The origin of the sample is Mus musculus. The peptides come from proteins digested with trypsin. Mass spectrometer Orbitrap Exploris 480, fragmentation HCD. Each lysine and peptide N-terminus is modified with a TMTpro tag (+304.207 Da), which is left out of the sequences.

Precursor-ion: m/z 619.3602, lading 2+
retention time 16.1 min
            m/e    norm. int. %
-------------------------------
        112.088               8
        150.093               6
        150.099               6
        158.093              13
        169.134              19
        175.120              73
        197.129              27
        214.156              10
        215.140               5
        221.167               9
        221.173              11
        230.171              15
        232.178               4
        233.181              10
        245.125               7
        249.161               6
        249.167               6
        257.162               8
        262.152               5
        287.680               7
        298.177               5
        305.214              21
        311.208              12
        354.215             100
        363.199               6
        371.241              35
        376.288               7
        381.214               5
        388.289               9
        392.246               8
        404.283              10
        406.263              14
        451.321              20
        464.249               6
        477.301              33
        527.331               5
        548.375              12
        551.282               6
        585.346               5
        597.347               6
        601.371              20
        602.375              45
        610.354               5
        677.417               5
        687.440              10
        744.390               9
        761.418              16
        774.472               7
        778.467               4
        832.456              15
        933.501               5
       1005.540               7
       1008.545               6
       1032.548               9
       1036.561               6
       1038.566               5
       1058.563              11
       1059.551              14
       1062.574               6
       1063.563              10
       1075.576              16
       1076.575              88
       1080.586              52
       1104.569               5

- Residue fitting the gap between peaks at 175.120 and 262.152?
  gap=87.032; residue=serine (S); residue mass=87.032

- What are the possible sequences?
    TAPLSTTSR (high)

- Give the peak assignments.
  175.120: y_1 | 477.301: b_2 | 305.214: intact tag | 761.418: y_7 | 832.456: y_8 | 406.263: b_1 | 158.093: y_1-NH3 | 687.440: b_4 | 744.390: y_7-NH3 | 112.088: immonium R-NH3 | 774.472: b_5 | 245.125: y_2-NH3 | 464.249: y_4 | 363.199: y_3 | 551.282: y_5 | 610.354: precursor-H2O++ | 298.177: int(PLS) | 262.152: y_2 | 381.214: y_7++

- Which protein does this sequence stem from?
  Sarcoplasmic/endoplasmic reticulum calcium ATPase 3 (Atp2a3, Q64518), residues 534 to 542.

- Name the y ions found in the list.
  y1, y2, y3, y4, y5, y7 and y8.

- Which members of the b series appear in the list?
  b1, b2, b4 and b5.